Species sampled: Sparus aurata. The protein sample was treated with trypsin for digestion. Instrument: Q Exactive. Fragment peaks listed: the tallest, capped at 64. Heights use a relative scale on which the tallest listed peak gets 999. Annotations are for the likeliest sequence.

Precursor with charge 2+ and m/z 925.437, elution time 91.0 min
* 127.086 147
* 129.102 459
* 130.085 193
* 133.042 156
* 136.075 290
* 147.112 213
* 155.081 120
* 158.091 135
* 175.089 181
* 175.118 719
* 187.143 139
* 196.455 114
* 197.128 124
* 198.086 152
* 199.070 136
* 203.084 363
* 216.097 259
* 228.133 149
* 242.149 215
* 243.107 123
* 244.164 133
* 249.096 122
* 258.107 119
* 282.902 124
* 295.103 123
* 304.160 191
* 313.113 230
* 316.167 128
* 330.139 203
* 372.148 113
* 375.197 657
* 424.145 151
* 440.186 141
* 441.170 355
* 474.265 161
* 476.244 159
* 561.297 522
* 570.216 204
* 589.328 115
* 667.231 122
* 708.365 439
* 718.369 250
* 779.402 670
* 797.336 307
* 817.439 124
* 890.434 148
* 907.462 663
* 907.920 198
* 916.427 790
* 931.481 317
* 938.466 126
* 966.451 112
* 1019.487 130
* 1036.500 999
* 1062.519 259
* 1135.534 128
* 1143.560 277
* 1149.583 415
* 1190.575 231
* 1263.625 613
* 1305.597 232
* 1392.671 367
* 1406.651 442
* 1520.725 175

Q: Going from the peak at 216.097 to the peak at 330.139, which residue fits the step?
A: With a residue mass of 114.043, asparagine (N) matches the gap of 114.042.

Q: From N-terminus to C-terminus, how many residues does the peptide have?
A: Peptide length = 16 residues.

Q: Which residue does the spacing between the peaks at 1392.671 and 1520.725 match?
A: Taking the difference yields 128.054, in agreement with glutamine (Q), residue mass 128.059.

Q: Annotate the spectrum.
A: y1 +R (175.118), y2 +E (304.160), y3 +A (375.197), y4 +V (474.265), y5 +S (561.297), y6 +F (708.365), y7 +A (779.402), y8 +Q (907.462), y9 +E (1036.500), y10 +L (1149.583), y11 +N (1263.625), y12 +E (1392.671), y13 +Q (1520.725), b2 +QS (216.097), b3 +N (330.139), y1-NH3 (158.091), y8-NH3 (890.434), b2-H2O (198.086), b2-NH3 (199.070), b3-NH3 (313.113), b4-H2O (440.186), b4-NH3 (441.170), b5-NH3 (570.216), b7-NH3 (797.336), precursor-H2O++ (916.427), internal NL (228.133), internal NQ (243.107), internal QE (258.107), internal NQE (372.148)

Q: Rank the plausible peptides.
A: QSNQENLEQAFSVAER, 0.99

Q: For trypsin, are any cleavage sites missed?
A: There are none.

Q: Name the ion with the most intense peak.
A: The peak at m/z 1036.500 is assigned to y9, which represents the last 9 residues (EQAFSVAER), charge 1+.

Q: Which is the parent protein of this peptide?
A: Plectin (pleca, A0A671YRC3), residues 387 to 402.

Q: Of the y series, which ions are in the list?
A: y1, y2, y3, y4, y5, y6, y7, y8, y9, y10, y11, y12 and y13.